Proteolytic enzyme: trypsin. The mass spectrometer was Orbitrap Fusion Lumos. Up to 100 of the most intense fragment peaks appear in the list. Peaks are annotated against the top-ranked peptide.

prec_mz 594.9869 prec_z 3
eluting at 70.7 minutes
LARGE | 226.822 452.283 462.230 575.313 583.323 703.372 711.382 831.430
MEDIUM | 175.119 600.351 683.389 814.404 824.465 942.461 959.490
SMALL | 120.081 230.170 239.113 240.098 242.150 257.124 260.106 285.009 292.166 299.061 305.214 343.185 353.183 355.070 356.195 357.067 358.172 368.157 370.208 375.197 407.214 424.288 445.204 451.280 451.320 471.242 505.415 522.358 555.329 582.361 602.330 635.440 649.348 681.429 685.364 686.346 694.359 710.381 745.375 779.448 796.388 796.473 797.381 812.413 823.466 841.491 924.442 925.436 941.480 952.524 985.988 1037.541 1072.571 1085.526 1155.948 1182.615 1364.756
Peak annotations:
175.119 → y1 +R
375.197 → y3 +AE
462.230 → y4 +S
575.313 → y5 +I
703.372 → y6 +Q
831.430 → y7 +Q
959.490 → y8 +Q
1072.571 → y9 +L
452.283 → b1 +[TMTpro]-F
583.323 → b2 +M
711.382 → b3 +Q
824.465 → b4 +L
952.524 → b5 +Q
358.172 → y3-NH3
445.204 → y4-NH3
685.364 → y6-H2O
686.346 → y6-NH3
343.185 → y6-H2O^2
814.404 → y7-NH3
407.214 → y7-H2O^2
941.480 → y8-H2O
942.461 → y8-NH3
471.242 → y8-H2O^2
1182.615 → y10-H2O
694.359 → b3-NH3
424.288 → a1
555.329 → a2
683.389 → a3
796.473 → a4
242.150 → QL internal
257.124 → QQ internal
260.106 → MQ internal
370.208 → QLQ internal
120.081 → imm F
305.214 → tag ion
Interpretation: [TMTpro]-FMQLQQQISAER - 99%
Modifications: a TMTpro tag on the N-terminus; Calculated mass: 1781.9419 Da; Share of listed intensity explained: 76%; Cleavages seen: 10 of 11; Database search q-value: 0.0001; Residues whose order the peaks leave open: A10-E11